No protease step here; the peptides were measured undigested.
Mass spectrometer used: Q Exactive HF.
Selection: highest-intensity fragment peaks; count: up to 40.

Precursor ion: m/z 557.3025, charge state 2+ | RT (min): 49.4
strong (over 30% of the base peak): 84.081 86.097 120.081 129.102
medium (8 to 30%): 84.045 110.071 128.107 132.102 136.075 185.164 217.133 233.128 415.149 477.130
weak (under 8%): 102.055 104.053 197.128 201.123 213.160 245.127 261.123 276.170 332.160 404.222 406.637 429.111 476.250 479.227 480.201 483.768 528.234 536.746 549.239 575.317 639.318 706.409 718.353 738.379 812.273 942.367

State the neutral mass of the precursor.
Neutral mass: 1112.590 Da; formula: (m/z − 1.00728) × 2.

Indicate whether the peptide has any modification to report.
The answer is no.

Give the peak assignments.
mz,ion
132.102,y(1)
706.409,y(6)
483.768,y(8) 2+
245.127,b(2)
479.227,b(4)
213.160,y(2)-H2O
217.133,a(2)
233.128,PY-CO internal
261.123,PY internal
276.170,FK internal
332.160,PYA internal
476.250,AFKE internal
84.045,imm. E-H2O
84.081,imm. K-NH3
86.097,imm. L/I
102.055,imm. E
120.081,imm. F
136.075,imm. Y

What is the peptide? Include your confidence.
FPYAFKEVI
How sure: 0.95

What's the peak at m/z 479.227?
At m/z 479.227 the ion is b(4), which denotes the first 4 residues (FPYA), charge 1+.

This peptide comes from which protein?
DNA polymerase alpha catalytic subunit (POLA1, P09884), residues 594 to 602.

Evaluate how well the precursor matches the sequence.
The calculated value is m/z 557.3026, and the resulting error is -0.2 ppm.

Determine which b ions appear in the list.
b2 and b4.